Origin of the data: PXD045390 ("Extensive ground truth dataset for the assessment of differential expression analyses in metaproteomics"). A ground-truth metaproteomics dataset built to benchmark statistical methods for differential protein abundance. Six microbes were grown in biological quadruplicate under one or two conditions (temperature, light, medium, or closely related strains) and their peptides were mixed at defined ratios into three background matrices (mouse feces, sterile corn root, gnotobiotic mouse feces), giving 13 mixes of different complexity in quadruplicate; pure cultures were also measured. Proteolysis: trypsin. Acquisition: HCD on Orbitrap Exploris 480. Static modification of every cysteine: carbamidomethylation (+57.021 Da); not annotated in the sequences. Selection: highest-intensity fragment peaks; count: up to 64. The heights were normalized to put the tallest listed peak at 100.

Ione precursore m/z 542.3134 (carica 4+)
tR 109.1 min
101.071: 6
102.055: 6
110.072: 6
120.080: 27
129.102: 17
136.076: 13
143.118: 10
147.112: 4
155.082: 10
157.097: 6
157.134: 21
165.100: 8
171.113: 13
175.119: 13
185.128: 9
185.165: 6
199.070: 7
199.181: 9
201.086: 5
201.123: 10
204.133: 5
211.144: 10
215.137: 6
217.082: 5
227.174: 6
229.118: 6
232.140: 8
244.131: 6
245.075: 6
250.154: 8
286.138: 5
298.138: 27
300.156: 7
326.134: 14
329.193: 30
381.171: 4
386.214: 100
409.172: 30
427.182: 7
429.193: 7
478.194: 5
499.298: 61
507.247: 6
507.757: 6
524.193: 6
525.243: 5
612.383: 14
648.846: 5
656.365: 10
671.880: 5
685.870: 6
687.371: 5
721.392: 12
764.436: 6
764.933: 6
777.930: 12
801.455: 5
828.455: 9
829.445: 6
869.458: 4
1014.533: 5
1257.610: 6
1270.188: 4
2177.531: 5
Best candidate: AIDKLDKFGPEGVALLLGPGR
Certainty: near certain, 99%
Not ruled out: -
Theoretical neutral mass: 2165.2208 Da
Error: +1.7 ppm
Explained intensity: 63%
Cleavages seen: 11 of 20
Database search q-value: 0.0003
Precursor neutral mass: 2165.224 Da
Peak assignments: 175.119 -> y1, 232.140 -> y2, 329.193 -> y3, 165.100 -> y3^2+, 386.214 -> y4, 499.298 -> y5, 250.154 -> y5^2+, 612.383 -> y6, 185.128 -> b2, 300.156 -> b3, 656.365 -> b6, 685.870 -> b13^2+, 721.392 -> b14^2+, 777.930 -> b15^2+, 157.134 -> a2, 129.102 -> internal-GV-CO, 143.118 -> internal-VA-CO, 155.082 -> internal-GP, 157.097 -> internal-GV, 171.113 -> internal-VA, 199.181 -> internal-LL-CO, 201.123 -> internal-ID-CO, 227.174 -> internal-LL, 229.118 -> internal-ID, 244.131 -> internal-DK, 286.138 -> internal-EGV, 102.055 -> imm E, 120.080 -> imm F